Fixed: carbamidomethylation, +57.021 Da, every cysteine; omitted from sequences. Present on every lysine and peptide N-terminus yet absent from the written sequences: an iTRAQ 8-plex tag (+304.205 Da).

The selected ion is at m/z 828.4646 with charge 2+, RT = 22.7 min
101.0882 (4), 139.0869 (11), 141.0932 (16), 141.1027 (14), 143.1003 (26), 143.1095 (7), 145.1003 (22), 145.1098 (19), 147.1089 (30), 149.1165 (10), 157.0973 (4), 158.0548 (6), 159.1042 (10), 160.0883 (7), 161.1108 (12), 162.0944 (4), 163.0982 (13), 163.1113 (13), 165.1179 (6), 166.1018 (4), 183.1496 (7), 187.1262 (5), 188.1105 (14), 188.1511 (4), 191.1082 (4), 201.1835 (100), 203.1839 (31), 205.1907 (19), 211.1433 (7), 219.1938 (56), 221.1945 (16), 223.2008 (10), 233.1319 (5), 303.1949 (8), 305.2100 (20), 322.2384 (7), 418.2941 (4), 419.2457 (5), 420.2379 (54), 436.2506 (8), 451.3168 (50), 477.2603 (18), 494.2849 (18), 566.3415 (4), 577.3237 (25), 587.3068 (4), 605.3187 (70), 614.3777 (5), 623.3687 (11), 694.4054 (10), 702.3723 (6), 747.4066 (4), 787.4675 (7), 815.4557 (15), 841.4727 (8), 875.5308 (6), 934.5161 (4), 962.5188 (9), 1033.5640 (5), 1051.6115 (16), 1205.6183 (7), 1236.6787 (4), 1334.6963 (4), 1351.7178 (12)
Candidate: DGQPLFAGDK
Estimated probability: 99%
Calculated monoisotopic mass: 1654.9140 Da; Explained intensity: 36%; Cleavages seen: 9 of 9; Species: Microcystis aeruginosa; Observed mass: 1654.915 Da
Annotation:
tag ion 305.2100
b_1 420.2379
y_1 451.3168
b_2 477.2603
y_2 566.3415
a_3 577.3237
b_3-H2O 587.3068
b_3 605.3187
y_3 623.3687
y_4 694.4054
b_4 702.3723
b_5 815.4557
y_5 841.4727
b_6 962.5188
b_7 1033.5640
y_7 1051.6115
b_9 1205.6183
y_9 1236.6787

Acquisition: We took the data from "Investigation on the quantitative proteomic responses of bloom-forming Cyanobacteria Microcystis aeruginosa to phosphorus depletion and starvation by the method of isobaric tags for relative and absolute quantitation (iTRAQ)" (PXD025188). The sample originates from Microcystis aeruginosa. Recorded for this sample: strain: FACHB-905; material: cells; medium: BG-11 with varied phosphorus; time: 7 days; mixed conditions: phosphorus 5.4 mg/L (2 replicates), 0.054 mg/L (3 replicates), 0 mg/L (3 replicates); fraction: SCX fraction 7. The digesting enzyme was trypsin. For these measurements the instrument was Q Exactive HF and fragmentation was done by HCD.